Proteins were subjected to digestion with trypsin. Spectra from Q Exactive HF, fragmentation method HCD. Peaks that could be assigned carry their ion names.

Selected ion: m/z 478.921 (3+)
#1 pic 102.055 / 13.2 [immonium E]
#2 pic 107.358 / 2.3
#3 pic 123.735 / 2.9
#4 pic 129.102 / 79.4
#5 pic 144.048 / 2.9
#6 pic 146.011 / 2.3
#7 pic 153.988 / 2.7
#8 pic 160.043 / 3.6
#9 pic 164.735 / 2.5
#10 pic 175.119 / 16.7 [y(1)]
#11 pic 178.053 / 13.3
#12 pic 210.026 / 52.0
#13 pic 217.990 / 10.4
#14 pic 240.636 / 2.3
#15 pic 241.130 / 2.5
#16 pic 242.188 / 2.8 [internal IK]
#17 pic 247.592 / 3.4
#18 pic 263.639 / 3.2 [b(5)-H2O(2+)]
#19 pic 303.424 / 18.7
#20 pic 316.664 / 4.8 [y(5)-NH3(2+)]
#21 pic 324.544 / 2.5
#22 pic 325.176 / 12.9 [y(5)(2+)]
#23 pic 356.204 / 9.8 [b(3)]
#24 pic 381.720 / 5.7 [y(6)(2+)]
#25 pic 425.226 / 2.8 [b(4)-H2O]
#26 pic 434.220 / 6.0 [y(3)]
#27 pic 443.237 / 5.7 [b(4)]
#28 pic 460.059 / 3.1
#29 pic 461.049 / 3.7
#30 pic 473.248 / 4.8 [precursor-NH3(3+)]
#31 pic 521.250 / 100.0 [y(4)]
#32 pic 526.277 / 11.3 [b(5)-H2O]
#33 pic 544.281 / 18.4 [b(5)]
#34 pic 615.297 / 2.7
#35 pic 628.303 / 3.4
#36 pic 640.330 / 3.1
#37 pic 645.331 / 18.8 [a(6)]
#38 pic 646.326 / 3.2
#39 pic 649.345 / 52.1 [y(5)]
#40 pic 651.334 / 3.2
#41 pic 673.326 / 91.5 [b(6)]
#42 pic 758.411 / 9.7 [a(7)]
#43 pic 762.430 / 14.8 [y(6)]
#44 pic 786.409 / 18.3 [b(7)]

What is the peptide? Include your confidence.
RAQSTEIKSQMR [almost certain, 99%]

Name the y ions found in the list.
y1, y3, y4, y5 and y6.

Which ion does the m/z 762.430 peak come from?
At m/z 762.430: y(6), corresponding to the last 6 residues (IKSQMR), charge 1+.